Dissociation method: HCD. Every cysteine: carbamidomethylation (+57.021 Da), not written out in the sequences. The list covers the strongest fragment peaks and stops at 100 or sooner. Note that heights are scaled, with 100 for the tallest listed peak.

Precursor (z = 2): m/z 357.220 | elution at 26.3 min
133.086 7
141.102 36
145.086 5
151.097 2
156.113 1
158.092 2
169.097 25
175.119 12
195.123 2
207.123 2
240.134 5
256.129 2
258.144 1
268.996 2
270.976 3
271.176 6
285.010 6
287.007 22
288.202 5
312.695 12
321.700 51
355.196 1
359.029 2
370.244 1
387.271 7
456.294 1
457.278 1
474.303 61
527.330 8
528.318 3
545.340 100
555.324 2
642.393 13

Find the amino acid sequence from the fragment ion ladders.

The 2+ precursor ion, m/z 357.220, has neutral mass 712.425 Da.

Take water plus a proton (19.018) as the start and read the y series from the C-terminus:
y1 175.119: +156.101 = R
y2 288.202: +113.083 = L/I
y3 387.271: +99.069 = V
y4 474.303: +87.032 = S
y5 545.340: +71.037 = A
y6 642.393: +97.053 = P
Delta mass, final y ion to intact peptide (MH+): 71.04 = A

b series from the N-terminal end, starting value H+ (1.007):
b2 169.097: +168.090 = maybe A + P; order not shown
b3 240.134: +71.037 = A

Matched to APASVLR, 712.423 Da calc. The mass differences alone cannot distinguish L from I.

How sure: confident
Annotation:
mz,ion
141.102,a2
158.092,y1-NH3
169.097,b2
175.119,y1
240.134,b3
256.129,int(PAS)
258.144,int(ASV)
271.176,y2-NH3
288.202,y2
312.695,y6-H2O++
321.700,y6++
355.196,int(PASV)
370.244,y3-NH3
387.271,y3
456.294,y4-H2O
457.278,y4-NH3
474.303,y4
527.330,y5-H2O
528.318,y5-NH3
545.340,y5
642.393,y6